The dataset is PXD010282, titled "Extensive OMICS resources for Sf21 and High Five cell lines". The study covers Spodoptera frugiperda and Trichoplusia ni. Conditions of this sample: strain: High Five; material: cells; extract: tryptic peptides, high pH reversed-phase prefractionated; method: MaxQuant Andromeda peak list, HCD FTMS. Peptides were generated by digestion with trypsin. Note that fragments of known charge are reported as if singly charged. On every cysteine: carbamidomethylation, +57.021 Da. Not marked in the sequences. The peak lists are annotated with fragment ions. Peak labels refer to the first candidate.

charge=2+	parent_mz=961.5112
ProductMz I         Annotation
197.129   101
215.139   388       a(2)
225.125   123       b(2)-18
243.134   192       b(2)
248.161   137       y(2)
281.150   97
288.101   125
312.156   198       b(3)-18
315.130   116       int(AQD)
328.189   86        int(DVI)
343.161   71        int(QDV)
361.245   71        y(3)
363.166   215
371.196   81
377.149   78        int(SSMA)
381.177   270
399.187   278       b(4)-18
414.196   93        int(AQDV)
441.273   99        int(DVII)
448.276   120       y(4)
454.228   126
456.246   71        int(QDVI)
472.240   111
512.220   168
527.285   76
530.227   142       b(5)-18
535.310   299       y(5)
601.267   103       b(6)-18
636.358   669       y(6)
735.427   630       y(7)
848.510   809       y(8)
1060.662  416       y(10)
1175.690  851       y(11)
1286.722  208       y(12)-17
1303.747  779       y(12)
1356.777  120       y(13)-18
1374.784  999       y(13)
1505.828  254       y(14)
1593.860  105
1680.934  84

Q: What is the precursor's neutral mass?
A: 1921.008 Da, where the mass equals 2 times (m/z − 1.00728).

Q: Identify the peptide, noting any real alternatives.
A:
  ELSSMAQDVIIVTSSLTK (0.99)

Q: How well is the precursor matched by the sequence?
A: Referenced to the computed m/z of 961.5112, the error is 0.0 ppm.

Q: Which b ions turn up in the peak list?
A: b2.

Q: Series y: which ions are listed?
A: y2, y3, y4, y5, y6, y7, y8, y10, y11, y12, y13 and y14.

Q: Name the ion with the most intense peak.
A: m/z 1374.784 corresponds to y(13), i.e. the last 13 residues (AQDVIIVTSSLTK), charge 1+.